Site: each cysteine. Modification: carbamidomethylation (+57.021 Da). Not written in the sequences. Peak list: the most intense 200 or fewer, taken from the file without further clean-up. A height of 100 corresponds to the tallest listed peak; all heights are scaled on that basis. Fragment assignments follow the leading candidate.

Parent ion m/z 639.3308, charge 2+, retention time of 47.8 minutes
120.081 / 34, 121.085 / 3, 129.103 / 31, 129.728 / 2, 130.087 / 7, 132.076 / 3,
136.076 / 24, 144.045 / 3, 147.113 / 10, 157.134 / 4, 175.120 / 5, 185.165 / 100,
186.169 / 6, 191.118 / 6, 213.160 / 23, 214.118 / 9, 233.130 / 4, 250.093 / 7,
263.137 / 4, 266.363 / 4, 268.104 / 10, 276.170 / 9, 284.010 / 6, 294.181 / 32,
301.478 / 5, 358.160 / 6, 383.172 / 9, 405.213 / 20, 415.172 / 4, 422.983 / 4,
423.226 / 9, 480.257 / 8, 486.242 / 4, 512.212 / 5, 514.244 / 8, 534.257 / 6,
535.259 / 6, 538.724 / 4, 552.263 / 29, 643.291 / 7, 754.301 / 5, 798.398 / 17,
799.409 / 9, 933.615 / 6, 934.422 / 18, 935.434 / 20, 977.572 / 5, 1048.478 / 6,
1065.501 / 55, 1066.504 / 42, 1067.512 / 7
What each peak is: imm. F at 120.081, imm. F isotope at 121.085, a1 at 129.103, y1-17 at 130.087, y1 at 147.113, y2-18 at 276.170, y2 at 294.181, internal VEE at 358.160, y3-18 at 405.213, y3 at 423.226, b4 at 480.257, y4-18 at 534.257, y4 at 552.263, y6 at 798.398, y6 isotope at 799.409
Interpretation: (carb)-LVSHFVEEFK
Assignment confidence: 99%
Next best: none close
Formula: C60H88N14O17; Bond coverage: 5 of 9; Protein: Heat shock 70 kDa protein 1-like (HSPA1L, P34931); Residues: 239-248; Taxon: Homo sapiens; Measured neutral mass: 1276.647 Da; Residues the ladder does not order: L1-H4, F5-V6

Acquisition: Species of origin: Homo sapiens. Enzyme: trypsin. Dissociation method: HCD.